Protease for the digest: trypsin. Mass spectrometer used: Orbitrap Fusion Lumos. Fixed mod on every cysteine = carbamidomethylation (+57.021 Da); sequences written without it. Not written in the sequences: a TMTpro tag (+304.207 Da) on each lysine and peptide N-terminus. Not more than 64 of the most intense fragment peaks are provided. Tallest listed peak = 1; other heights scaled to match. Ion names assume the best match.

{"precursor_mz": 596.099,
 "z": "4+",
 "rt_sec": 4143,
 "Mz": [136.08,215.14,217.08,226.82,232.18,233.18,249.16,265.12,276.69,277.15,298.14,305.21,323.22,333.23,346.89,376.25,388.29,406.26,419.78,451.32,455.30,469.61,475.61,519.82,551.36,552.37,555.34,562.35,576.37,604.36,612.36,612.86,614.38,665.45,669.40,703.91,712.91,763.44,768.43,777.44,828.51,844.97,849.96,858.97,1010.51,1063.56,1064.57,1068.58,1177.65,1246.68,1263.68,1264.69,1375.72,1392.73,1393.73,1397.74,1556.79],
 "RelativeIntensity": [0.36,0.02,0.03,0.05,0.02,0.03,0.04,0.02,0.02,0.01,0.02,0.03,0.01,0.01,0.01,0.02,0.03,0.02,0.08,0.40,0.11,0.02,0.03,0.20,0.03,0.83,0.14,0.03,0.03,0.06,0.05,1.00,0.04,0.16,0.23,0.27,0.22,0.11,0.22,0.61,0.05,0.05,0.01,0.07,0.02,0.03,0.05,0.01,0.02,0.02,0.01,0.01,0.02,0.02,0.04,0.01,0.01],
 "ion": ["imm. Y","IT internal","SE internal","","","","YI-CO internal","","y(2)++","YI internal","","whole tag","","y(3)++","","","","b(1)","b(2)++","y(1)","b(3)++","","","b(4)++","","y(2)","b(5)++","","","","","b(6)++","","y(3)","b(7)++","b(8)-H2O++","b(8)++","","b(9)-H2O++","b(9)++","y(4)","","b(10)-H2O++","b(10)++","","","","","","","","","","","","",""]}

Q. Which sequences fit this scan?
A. TKAEADISEYITK
Chance of being right: 99%
Not ruled out: none in contention

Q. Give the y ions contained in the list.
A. y1, y2, y3 and y4.

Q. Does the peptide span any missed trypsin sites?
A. The count is 1, after K2.